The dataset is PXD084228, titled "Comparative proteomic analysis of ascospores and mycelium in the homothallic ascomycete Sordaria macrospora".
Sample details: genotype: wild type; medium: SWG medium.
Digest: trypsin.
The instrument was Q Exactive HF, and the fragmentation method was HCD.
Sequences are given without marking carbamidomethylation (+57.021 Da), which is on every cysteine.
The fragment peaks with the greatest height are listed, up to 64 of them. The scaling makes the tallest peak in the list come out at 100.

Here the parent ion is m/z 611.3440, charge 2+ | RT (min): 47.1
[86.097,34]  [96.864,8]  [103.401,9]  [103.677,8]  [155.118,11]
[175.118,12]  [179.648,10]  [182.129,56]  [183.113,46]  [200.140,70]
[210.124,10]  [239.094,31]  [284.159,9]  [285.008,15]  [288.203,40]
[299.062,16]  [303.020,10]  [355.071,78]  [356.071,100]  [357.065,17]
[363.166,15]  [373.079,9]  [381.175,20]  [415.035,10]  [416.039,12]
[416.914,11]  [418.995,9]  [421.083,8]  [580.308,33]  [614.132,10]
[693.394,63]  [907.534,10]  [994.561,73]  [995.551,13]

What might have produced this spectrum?
1. QVSTLLYELR (confident)

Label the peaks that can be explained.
[(86.097, "immonium L/I"), (175.118, "y1"), (200.140, "a2"), (210.124, "b2-H2O"), (288.203, "y2"), (580.308, "y4"), (693.394, "y5"), (907.534, "y7"), (994.561, "y8")]

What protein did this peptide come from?
acetyl-CoA C-acyltransferase (SMACR_03432, A0A8S8ZM99), residues 384 to 393.

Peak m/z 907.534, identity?
The ion y7 gives the peak at m/z 907.534; it corresponds to the last 7 residues (TLLYELR), charge 1+.